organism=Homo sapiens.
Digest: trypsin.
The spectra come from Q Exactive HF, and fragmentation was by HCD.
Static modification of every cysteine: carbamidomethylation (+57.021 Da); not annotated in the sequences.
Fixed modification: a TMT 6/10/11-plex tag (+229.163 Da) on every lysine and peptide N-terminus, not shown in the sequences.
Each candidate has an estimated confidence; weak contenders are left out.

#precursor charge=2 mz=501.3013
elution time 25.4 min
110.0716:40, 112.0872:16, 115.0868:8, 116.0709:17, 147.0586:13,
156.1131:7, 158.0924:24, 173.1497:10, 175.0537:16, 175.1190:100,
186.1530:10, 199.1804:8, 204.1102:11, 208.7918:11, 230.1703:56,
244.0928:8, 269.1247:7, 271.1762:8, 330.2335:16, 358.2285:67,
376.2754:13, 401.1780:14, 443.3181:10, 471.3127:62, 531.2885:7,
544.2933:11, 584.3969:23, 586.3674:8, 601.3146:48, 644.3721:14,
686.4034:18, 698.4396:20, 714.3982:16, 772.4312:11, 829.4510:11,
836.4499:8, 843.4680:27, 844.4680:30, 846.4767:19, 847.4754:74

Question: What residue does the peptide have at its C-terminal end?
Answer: The residue is arginine (R).

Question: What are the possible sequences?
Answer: GEQGLLR
Conf.: 0.85
Alternative assignments: another sequence or form (0.15)

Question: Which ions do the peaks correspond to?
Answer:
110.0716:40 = unassigned, 112.0872:16 = imm R-NH3, 115.0868:8 = unassigned, 116.0709:17 = unassigned, 147.0586:13 = unassigned,
156.1131:7 = unassigned, 158.0924:24 = y1-NH3, 173.1497:10 = unassigned, 175.0537:16 = unassigned, 175.1190:100 = y1,
186.1530:10 = unassigned, 199.1804:8 = unassigned, 204.1102:11 = unassigned, 208.7918:11 = unassigned, 230.1703:56 = intact tag,
244.0928:8 = unassigned, 269.1247:7 = unassigned, 271.1762:8 = y2-NH3, 330.2335:16 = unassigned, 358.2285:67 = unassigned,
376.2754:13 = unassigned, 401.1780:14 = unassigned, 443.3181:10 = unassigned, 471.3127:62 = unassigned, 531.2885:7 = unassigned,
544.2933:11 = b3, 584.3969:23 = unassigned, 586.3674:8 = y5, 601.3146:48 = b4, 644.3721:14 = unassigned,
686.4034:18 = a5, 698.4396:20 = unassigned, 714.3982:16 = b5, 772.4312:11 = unassigned, 829.4510:11 = unassigned,
836.4499:8 = unassigned, 843.4680:27 = unassigned, 844.4680:30 = unassigned, 846.4767:19 = unassigned, 847.4754:74 = unassigned

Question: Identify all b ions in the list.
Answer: b3, b4 and b5.

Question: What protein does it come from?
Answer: Isoform 2 of Tumor protein D52 (TPD52, P55327-2), residues 4 to 10; it is shared, with other genes numbering 2.